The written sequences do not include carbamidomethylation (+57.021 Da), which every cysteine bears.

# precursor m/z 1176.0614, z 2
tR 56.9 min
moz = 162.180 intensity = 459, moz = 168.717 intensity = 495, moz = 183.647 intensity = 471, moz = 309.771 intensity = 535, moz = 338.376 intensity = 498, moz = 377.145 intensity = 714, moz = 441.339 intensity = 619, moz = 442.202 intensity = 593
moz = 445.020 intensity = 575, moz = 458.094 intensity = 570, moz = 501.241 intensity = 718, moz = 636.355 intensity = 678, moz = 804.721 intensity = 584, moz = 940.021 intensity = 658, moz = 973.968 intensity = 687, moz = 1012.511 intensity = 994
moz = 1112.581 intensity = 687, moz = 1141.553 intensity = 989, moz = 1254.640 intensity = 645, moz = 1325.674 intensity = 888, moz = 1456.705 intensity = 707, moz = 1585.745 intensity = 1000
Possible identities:
* YGGFDLLEMAIEGVQNLNPDR (confidence 90%)
Mods: none | Chemical formula: C103H159N27O34S | Share of listed intensity explained: 45% | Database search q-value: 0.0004 | Neutral mass: 2350.108 Da
Peak assignments: int(GGFD) (377.145), y(4) (501.241), y(9) (1012.511), y(10) (1141.553), y(11) (1254.640), y(12) (1325.674), y(13) (1456.705), y(14) (1585.745)

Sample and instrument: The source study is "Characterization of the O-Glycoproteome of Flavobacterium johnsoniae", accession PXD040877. Species of origin: Flavobacterium johnsoniae UW101. Experimental condition: strain: UW101; material: soluble fraction; extract: SDS-PAGE gel bands, trypsin digest. Cleaved with trypsin. Data were collected on Orbitrap Fusion Lumos.